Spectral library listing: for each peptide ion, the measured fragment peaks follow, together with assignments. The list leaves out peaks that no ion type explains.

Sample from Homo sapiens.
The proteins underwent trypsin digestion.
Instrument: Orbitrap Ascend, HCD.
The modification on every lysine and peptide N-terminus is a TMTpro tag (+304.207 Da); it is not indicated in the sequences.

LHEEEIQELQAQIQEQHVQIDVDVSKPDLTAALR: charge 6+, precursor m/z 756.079
MZ 200.103 | ab 8 | assignment int QA
MZ 242.149 | ab 8 | assignment int IQ
MZ 258.108 | ab 7 | assignment int QE
MZ 371.192 | ab 7 | assignment int EIQ
MZ 407.224 | ab 8 | assignment b4(2+)
MZ 471.746 | ab 46 | assignment b5(2+)
MZ 528.288 | ab 26 | assignment b6(2+)
MZ 592.318 | ab 38 | assignment b7(2+)
MZ 644.408 | ab 13 | assignment y6
MZ 648.329 | ab 6 | assignment b8-NH3(2+)
MZ 656.839 | ab 100 | assignment b8(2+)
MZ 688.415 | ab 13 | assignment y10(2+)
MZ 713.381 | ab 22 | assignment b9(2+)
MZ 737.948 | ab 13 | assignment y11(2+)
MZ 777.410 | ab 13 | assignment b10(2+)
MZ 795.463 | ab 12 | assignment y12(2+)
MZ 812.928 | ab 10 | assignment b11(2+)
MZ 844.995 | ab 8 | assignment y13(2+)
MZ 856.487 | ab 33 | assignment y8
MZ 876.957 | ab 7 | assignment b12(2+)
MZ 889.485 | ab 8 | assignment y21(3+)
MZ 889.820 | ab 17 | assignment y21(3+) isotope
MZ 902.510 | ab 13 | assignment y14(2+)
MZ 927.180 | ab 15 | assignment y22(3+)
MZ 942.484 | ab 9 | assignment b5
MZ 959.052 | ab 7 | assignment y15(2+)
MZ 993.546 | ab 16 | assignment y24(3+)
MZ 1023.083 | ab 12 | assignment y16(2+)
MZ 1055.570 | ab 13 | assignment b6
MZ 1072.615 | ab 8 | assignment y17(2+)
MZ 1141.145 | ab 6 | assignment y18(2+)
ID confidence: 0.99

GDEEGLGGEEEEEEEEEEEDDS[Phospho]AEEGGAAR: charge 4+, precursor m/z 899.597
MZ 175.119 | ab 21 | assignment y1
MZ 231.097 | ab 8 | assignment int EE-CO
MZ 241.081 | ab 52 | assignment int EE-H2O
MZ 244.093 | ab 7 | assignment int GGE
MZ 246.156 | ab 12 | assignment y2
MZ 259.092 | ab 36 | assignment int EE
MZ 317.193 | ab 7 | assignment y3
MZ 370.124 | ab 23 | assignment int EEE-H2O
MZ 374.214 | ab 10 | assignment y4
MZ 388.134 | ab 18 | assignment int EEE
MZ 431.237 | ab 40 | assignment y5
MZ 477.262 | ab 15 | assignment b2
MZ 560.279 | ab 37 | assignment y6
MZ 606.308 | ab 19 | assignment b3
MZ 689.321 | ab 29 | assignment y7
MZ 735.348 | ab 24 | assignment b4
MZ 760.355 | ab 12 | assignment y8
MZ 774.359 | ab 12 | assignment b5-H2O
MZ 792.369 | ab 100 | assignment b5
MZ 829.381 | ab 9 | assignment y9-H3PO4
MZ 877.460 | ab 14 | assignment a6
MZ 905.451 | ab 47 | assignment b6
MZ 927.360 | ab 7 | assignment y9
MZ 944.403 | ab 17 | assignment y10-H3PO4
MZ 962.477 | ab 22 | assignment b7
MZ 1019.494 | ab 12 | assignment b8
MZ 1059.438 | ab 22 | assignment y11-H3PO4
MZ 1148.542 | ab 17 | assignment b9
MZ 1157.403 | ab 8 | assignment y11
MZ 1188.475 | ab 13 | assignment y12-H3PO4
MZ 1277.582 | ab 8 | assignment b10
MZ 1317.520 | ab 9 | assignment y13-H3PO4
MZ 1406.621 | ab 7 | assignment b11
MZ 1446.564 | ab 11 | assignment y14-H3PO4
MZ 1575.605 | ab 8 | assignment y15-H3PO4
MZ 1704.657 | ab 7 | assignment y16-H3PO4
ID confidence: 0.99